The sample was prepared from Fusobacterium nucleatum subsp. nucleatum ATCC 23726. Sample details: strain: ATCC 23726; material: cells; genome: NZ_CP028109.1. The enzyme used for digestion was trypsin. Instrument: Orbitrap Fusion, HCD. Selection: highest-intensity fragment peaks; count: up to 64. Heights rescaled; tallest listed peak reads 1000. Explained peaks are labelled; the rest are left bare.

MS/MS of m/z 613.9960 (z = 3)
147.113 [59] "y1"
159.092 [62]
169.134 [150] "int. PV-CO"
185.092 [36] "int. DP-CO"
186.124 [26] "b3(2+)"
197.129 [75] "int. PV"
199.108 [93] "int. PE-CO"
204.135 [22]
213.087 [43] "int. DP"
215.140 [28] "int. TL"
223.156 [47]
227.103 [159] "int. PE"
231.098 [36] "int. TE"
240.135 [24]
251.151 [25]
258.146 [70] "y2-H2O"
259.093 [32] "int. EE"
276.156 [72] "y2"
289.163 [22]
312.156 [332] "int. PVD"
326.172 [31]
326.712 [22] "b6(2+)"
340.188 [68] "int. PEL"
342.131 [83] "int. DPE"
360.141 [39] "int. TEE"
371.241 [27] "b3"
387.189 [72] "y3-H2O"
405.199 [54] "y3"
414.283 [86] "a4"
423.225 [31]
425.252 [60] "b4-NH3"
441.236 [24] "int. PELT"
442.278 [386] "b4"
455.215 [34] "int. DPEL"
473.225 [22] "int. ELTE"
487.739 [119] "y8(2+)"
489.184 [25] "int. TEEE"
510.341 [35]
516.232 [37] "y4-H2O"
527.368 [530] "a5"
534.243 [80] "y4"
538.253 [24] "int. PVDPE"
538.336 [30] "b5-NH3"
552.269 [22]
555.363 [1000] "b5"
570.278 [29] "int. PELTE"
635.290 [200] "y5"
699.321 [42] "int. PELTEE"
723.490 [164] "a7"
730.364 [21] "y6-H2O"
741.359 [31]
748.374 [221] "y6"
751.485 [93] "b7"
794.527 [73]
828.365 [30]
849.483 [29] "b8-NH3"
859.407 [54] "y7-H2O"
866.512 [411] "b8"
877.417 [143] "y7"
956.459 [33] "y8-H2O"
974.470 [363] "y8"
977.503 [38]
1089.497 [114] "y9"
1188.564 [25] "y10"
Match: RTLAIPVDPELTEEEK
Probability: 0.99
Bond coverage: 13 of 15 | Protein's organism: Fusobacterium nucleatum | Observed mass: 1838.966 Da | Stretches of unproven order: R1-L3